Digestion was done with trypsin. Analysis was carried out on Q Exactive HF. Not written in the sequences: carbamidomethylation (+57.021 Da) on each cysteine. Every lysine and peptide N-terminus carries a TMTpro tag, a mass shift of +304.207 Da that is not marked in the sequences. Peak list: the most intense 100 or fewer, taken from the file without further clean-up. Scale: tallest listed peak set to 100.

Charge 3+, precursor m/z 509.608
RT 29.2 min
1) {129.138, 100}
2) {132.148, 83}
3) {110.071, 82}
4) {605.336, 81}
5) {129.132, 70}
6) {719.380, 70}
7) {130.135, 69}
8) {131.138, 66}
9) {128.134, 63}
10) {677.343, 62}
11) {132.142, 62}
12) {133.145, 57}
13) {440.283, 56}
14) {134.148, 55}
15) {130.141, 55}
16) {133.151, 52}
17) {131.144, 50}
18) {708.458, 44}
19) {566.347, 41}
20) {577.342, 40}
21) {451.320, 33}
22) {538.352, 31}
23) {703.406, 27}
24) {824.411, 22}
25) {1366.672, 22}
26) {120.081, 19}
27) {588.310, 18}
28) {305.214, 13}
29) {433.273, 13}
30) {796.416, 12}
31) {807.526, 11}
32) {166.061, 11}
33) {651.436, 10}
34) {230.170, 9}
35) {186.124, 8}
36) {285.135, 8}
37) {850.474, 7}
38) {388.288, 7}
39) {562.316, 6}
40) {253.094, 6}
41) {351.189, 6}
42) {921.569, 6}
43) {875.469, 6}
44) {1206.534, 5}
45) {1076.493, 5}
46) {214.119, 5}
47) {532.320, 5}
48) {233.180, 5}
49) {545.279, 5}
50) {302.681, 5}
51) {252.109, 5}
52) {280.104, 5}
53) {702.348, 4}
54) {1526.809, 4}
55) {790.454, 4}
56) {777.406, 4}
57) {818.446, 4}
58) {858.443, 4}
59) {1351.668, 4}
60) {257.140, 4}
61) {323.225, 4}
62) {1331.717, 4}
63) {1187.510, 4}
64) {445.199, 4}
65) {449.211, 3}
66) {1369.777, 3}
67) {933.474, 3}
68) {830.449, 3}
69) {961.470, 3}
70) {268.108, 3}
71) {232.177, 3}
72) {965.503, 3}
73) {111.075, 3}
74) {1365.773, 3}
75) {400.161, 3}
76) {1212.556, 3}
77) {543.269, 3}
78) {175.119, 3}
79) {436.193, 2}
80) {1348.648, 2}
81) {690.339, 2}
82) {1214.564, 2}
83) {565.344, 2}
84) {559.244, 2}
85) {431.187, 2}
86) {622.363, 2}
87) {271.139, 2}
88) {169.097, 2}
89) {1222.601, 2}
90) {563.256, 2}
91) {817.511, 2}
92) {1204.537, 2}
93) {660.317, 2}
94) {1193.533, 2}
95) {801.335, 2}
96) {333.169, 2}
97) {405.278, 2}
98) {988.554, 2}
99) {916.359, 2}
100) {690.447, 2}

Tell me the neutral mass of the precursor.
The calculation (m/z − 1.00728) × 3 returns 1525.802 Da.

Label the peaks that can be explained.
110.07 [imm(H)]; 111.08 [imm(H) iso1]; 120.08 [imm(F)]; 128.13 [tag reporter]; 129.13 [tag reporter]; 129.14 [tag reporter]; 130.14 [tag reporter]; 130.14 [tag reporter]; 131.14 [tag reporter]; 131.14 [tag reporter]; 132.14 [tag reporter]; 132.15 [tag reporter]; 133.15 [tag reporter]; 133.15 [tag reporter]; 134.15 [tag reporter]; 305.21 [cleaved tag]; 400.16 [internal-DFH]; 405.28 [a1]; 433.27 [b1]; 451.32 [y1]; 562.32 [b2]; 566.35 [y2]; 660.32 [b3-NH3]; 677.34 [b3]; 703.41 [y3]; 796.42 [a4]; 824.41 [b4]; 850.47 [y4]; 933.47 [a5]; 961.47 [b5]; 965.50 [y5]; 1076.49 [b6]; 1526.81 [prec]

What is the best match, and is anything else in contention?
QEDFHDK - 0.99
Likely interfering peptide: YHNVGLSK (3+, m/z 509.30): 538.35 [y2]; 605.34 [b2]; 651.44 [y3]; 708.46 [y4]; 719.38 [b3]; 807.53 [y5]; 818.45 [b4]; 875.47 [b5]; 921.57 [y6]; 988.55 [b6]